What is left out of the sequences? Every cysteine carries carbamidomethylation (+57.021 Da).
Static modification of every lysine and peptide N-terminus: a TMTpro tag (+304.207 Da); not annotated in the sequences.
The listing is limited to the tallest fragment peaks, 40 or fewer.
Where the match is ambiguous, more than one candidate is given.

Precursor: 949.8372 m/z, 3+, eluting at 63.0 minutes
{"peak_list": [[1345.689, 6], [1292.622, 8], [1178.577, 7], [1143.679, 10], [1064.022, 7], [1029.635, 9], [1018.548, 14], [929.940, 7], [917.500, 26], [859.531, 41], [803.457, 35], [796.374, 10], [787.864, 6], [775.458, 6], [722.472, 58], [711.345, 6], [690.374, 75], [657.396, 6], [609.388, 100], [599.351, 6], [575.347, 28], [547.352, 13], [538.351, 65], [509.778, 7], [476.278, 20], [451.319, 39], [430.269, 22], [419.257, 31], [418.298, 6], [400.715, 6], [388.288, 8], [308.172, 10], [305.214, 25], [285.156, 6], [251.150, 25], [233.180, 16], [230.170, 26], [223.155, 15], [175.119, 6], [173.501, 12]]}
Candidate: NGVDINTCNQNGLNGLHLASK
Reliability: secure, 99%
Molecular formula: C107[13C]14H201N33[15N]4O39S
Protein match: Ankyrin 1 (Ank1, A0A8I5ZJ94)
Precursor neutral mass: 2846.490 Da
Labelled peaks:
223.155,internal LH-CO
251.150,internal LH
285.156,internal NGL
305.214,cleaved tag
308.172,internal GLH
419.257,b1
430.269,y5++
451.319,y1
476.278,b2
538.351,y2
547.352,a3
575.347,b3
609.388,y3
657.396,y10++
690.374,b4
722.472,y4
775.458,a5
803.457,b5
859.531,y5
917.500,b6
1018.548,b7
1029.635,y7
1143.679,y8
1178.577,b8
1292.622,b9

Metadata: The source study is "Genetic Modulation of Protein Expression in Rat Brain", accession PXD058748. Sample from Rattus norvegicus. Recorded for this sample: material: whole brain. Proteins were proteolysed with trypsin. These are HCD spectra acquired on Orbitrap Fusion.